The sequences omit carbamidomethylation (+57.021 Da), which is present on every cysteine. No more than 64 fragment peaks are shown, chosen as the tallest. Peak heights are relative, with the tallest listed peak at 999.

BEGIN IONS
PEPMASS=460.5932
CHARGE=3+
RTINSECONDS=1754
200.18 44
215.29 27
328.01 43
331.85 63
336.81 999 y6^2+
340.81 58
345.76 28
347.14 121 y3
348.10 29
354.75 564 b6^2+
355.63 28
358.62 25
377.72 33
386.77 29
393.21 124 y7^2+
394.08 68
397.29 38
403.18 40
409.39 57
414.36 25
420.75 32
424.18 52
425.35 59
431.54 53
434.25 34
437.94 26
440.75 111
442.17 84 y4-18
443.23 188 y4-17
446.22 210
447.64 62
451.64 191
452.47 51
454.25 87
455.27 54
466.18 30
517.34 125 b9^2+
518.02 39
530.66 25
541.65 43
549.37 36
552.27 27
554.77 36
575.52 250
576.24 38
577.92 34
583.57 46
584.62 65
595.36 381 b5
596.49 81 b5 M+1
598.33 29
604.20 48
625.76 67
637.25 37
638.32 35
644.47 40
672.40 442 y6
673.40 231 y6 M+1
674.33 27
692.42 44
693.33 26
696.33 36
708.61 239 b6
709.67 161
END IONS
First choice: RIPVELPDLN[+0.9840]GR, likely
Precursor neutral mass: 1378.758 Da

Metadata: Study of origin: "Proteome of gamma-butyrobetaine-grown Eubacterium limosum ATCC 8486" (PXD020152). The sample was obtained from Eubacterium limosum. Sample conditions: strain: ATCC 8486; genome: CP019962.1; material: cells; treatment: gamma-butyrobetaine as growth substrate; dose: 50 mM; medium: defined anaerobic low salt medium. The digesting enzyme was trypsin. Instrument = Orbitrap Fusion. Fragment tolerance: 0.5 m/z.